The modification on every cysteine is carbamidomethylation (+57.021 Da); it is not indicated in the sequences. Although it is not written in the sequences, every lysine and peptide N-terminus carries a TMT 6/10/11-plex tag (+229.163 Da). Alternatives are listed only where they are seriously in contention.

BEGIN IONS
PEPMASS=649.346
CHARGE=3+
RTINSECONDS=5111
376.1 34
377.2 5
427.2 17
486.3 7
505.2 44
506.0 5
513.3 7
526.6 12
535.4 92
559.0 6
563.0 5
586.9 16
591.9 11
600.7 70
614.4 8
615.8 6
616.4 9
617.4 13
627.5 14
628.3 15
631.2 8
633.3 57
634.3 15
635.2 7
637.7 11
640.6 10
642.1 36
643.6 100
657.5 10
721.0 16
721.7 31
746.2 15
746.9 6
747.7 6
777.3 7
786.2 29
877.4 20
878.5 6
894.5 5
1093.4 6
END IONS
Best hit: FQHPNTDMLQEK 99%
Molecular formula: C80[13C]8H138N20[15N]2O25S
Calculated mass: 1945.0133 Da
Matched intensity: 75%
Bond coverage: 7 of 11
Protein: Caveolae-associated protein 2 (Cavin2, Q63918)
Species: Mus musculus
Measured neutral mass: 1945.016 Da
Order not fixed by the main ion series: Q2-H3, P4-N5, T6-D7, Q10-E11
Fragment matches: 376.1 is y1, 377.2 is b1, 427.2 is b5^2+, 505.2 is y2 or b2, 535.4 is b7^2+, 591.9 is b8-18^2+, 600.7 is b8^2+, 633.3 is y3, 634.3 is y3 isotope, 642.1 is b3, 643.6 is parent-18^3+, 657.5 is b9^2+, 721.7 is y10^2+ or b10^2+, 746.2 is y4, 786.2 is b11^2+, 877.4 is y5, 878.5 is y5 isotope, 1093.4 is y7

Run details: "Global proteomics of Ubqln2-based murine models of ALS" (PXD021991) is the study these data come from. Species listed for the study: Homo sapiens and Mus musculus. Sample conditions: material: hippocampus; tmt channels: Ubqln2 knockout and wild type littermates mixed; method: TMT10-plex SPS-MS3, Orbitrap Fusion; fraction: 7. The peptides result from digestion with trypsin. Precursor fragmentation: CID. The fragment scans are low resolution (about ±0.5 m/z).